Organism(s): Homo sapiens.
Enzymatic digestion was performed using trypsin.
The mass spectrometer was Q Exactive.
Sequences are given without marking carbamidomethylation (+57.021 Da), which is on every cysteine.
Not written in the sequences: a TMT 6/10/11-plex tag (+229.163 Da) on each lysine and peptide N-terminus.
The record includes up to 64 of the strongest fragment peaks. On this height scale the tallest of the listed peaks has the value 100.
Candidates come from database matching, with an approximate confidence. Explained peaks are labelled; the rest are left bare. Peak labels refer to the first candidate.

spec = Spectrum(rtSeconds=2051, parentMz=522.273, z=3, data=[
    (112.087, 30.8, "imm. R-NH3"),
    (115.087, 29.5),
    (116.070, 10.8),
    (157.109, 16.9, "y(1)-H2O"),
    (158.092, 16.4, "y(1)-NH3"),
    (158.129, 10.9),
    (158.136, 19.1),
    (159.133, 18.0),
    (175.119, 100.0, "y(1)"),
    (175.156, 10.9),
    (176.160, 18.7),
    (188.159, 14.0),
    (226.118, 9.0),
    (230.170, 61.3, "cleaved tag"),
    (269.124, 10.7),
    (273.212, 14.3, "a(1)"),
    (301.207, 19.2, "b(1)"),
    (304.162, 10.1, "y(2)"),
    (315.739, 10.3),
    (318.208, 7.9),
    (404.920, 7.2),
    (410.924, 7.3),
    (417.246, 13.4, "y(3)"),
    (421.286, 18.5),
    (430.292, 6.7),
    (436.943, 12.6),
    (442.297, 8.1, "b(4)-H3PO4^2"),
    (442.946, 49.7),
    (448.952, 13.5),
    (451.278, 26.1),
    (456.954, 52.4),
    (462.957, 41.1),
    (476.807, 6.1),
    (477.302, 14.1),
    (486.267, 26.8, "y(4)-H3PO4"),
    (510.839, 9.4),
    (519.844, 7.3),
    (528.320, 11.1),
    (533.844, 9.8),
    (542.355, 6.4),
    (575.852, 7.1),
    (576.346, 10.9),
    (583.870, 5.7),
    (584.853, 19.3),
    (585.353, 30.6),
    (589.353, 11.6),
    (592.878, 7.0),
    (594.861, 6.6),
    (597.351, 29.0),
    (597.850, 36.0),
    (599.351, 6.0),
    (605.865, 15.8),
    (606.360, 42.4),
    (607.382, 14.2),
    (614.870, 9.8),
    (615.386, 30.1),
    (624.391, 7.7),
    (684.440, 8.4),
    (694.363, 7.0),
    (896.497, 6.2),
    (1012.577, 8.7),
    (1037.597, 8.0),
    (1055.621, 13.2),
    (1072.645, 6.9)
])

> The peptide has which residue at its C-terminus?
R (arginine).

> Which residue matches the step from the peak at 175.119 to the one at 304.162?
Delta = 129.043; match: glutamate (E) (residue mass 129.043).

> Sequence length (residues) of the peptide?
Peptide length = 8 residues.

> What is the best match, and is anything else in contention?
AKS[+79.9663]RS[+79.9663]LER
Est. probability: 99%

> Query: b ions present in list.
b1.

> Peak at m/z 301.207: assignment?
m/z 301.207 corresponds to b(1), i.e. the first residue (A), charge 1+.